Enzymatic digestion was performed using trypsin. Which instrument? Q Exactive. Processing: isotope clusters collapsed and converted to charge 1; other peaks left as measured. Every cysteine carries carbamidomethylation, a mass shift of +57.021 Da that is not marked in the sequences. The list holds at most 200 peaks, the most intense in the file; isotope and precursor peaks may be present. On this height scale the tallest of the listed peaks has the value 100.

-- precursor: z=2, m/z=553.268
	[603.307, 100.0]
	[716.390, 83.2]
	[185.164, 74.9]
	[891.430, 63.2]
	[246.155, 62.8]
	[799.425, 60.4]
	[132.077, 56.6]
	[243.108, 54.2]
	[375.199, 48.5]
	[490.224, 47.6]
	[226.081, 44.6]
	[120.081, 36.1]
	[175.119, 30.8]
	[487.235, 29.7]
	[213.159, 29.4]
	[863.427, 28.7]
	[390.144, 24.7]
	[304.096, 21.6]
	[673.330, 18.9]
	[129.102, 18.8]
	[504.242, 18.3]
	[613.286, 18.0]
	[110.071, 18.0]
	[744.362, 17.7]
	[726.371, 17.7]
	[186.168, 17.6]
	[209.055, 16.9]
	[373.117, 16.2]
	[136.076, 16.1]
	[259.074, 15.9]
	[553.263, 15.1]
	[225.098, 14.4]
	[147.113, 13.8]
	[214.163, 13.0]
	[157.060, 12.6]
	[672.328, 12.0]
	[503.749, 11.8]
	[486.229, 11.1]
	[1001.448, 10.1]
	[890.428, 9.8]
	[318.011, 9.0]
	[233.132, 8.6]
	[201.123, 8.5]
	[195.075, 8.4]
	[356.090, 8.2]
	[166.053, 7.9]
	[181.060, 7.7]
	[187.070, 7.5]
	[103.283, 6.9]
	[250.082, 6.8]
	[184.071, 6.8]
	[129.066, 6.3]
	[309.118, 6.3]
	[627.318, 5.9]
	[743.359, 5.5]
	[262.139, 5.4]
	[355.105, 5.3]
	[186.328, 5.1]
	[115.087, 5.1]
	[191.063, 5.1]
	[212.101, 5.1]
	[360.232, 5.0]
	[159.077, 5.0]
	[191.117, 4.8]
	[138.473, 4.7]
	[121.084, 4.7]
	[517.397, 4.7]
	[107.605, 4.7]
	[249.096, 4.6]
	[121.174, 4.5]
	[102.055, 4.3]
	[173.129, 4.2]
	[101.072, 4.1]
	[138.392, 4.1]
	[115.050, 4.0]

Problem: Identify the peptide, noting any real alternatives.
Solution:
#1 NQM(ox)ILDEAR | 0.99

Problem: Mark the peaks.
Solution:
imm Q	101.072
imm E	102.055
y1	175.119
b2-18	225.098
b2-17	226.081
b2	243.108
y2	246.155
b3-17	373.117
y3	375.199
b3	390.144
y4	490.224
y5	603.307
y6	716.390
y7-64	799.425
y7	863.427

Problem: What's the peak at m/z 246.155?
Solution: m/z: 246.155 | Ion: y2 | Description: the last 2 residues (AR), charge 1+

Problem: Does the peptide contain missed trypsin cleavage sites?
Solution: Count: 0.

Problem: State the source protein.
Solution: Trehalase (DASC09_040680, A0AAV5QPN1, Saccharomycopsis crataegensis), residues 170 to 178.

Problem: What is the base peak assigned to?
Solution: Peak m/z 603.307 -> y5: the last 5 residues (LDEAR), charge 1+.